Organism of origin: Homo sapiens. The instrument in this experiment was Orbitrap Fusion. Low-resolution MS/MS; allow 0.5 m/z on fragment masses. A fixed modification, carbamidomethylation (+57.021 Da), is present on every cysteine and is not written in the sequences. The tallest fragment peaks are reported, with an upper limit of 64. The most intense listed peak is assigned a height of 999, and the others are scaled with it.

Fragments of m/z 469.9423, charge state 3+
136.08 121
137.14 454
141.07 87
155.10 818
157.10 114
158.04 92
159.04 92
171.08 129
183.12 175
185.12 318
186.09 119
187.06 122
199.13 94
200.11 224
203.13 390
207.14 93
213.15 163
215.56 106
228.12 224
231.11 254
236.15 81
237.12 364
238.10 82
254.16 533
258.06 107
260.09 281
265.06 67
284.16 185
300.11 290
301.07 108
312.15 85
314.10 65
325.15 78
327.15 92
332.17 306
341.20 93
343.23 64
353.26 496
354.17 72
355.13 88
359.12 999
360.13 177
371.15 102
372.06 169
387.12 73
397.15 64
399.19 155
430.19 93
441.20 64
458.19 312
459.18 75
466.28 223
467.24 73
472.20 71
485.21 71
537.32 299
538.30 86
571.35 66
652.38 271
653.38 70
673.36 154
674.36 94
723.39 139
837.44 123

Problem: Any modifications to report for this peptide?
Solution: Yes: a heavy SILAC label on K13.

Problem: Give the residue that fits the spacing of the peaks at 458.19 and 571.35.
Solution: A residue mass of 113.08, that of leucine or isoleucine (L/I), matches the observed gap of 113.16.

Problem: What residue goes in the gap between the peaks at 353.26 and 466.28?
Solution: They sit 113.02 apart, and that matches leucine or isoleucine (L/I) (residue mass 113.08).

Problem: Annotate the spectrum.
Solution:
ion	m/z
y1 +K[Label:13C(6)15N(2)]	155.10
y2 +V	254.16
y3 +V	353.26
y4 +I	466.28
y5 +A	537.32
y6 +D	652.38
y6++	327.15
y7 +A	723.39
y8 +N	837.44
b2 +VM	231.11
b3 +Q	359.12
b4 +V	458.19
b5 +L	571.35
b6++ +N	343.23
b9++ +ADA	472.20
y1-H2O	137.14
y2-H2O	236.15
y2-NH3	237.12
b4-NH3	441.20
a2	203.13
a4	430.19
y3 13C	354.17
b3 13C	360.13
b4 13C	459.18
y4 13C	467.24
y5 13C	538.30
y6 13C	653.38

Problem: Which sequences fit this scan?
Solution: VMQVLNADAIVVK[Label:13C(6)15N(2)] [secure]

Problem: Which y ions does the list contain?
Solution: y1, y2, y3, y4, y5, y6, y7 and y8.

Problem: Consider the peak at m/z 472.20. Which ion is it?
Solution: m/z 472.20 is labelled b9++, which refers to the first 9 residues (VMQVLNADA), charge 2+.

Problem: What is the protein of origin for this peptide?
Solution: Staphylococcal nuclease domain-containing protein 1 (SND1, Q7KZF4), residues 347 to 359.